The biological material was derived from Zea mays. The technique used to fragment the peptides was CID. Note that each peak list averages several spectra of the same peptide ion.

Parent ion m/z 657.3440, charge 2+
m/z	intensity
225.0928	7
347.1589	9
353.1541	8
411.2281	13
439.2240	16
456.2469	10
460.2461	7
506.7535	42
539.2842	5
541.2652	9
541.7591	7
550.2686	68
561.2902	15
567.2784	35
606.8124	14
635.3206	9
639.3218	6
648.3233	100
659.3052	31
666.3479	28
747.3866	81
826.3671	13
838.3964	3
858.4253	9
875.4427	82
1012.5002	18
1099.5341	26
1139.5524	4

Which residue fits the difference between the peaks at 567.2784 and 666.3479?
The spacing of 99.0695 matches valine (V), whose residue mass is 99.0684.

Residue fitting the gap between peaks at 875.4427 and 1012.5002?
For a gap of 137.0575, the match is histidine (H), with residue mass 137.0589.

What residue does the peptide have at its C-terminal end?
The residue is arginine (R).

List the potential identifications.
1) TLSHQVSTLGDR (99%)

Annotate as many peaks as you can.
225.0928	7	internal SH
347.1589	9	y3
353.1541	8	internal SHQ
411.2281	13	a4
439.2240	16	b4
456.2469	10	unknown
460.2461	7	y4
506.7535	42	y9++
539.2842	5	a5
541.2652	9	y10-H2O++
541.7591	7	y10-NH3++
550.2686	68	y10++
561.2902	15	y5
567.2784	35	b5
606.8124	14	y11++
635.3206	9	unknown
639.3218	6	unknown
648.3233	100	y6
659.3052	31	unknown
666.3479	28	b6
747.3866	81	y7
826.3671	13	unknown
838.3964	3	unknown
858.4253	9	y8-NH3
875.4427	82	y8
1012.5002	18	y9
1099.5341	26	y10
1139.5524	4	b11

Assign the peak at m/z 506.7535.
The signal at m/z 506.7535 corresponds to y9++, namely the last 9 residues (HQVSTLGDR), charge 2+.

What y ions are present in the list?
y3, y4, y5, y6, y7, y8, y9, y10 and y11.